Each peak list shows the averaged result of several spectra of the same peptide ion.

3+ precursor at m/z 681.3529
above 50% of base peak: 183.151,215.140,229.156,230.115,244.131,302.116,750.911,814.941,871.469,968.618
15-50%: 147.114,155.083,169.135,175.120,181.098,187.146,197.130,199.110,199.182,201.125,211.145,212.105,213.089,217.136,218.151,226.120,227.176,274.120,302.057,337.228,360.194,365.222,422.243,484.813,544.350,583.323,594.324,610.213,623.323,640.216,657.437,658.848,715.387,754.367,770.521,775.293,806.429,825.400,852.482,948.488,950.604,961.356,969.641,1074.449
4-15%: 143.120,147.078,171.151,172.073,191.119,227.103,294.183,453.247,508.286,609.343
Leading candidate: EGDPNDFADIPTLLGGLVAK
Assignment confidence: highly likely, 90%
Modifications: none
Formula: C91H144N22O31
Bond coverage: 8 of 19
Peak annotations:
y1: 147.114
y2: 218.151
y6: 544.350
y7: 657.437
y8: 770.521
y10: 968.618
y10 2+: 484.813
b7: 775.293
b9: 961.356
b10: 1074.449
y2-NH3: 201.125
y10-H2O: 950.604
y19-NH3 2+: 948.488
b6-H2O: 610.213

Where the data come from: The biological source of the sample is Escherichia coli. For these spectra the fragmentation method was HCD.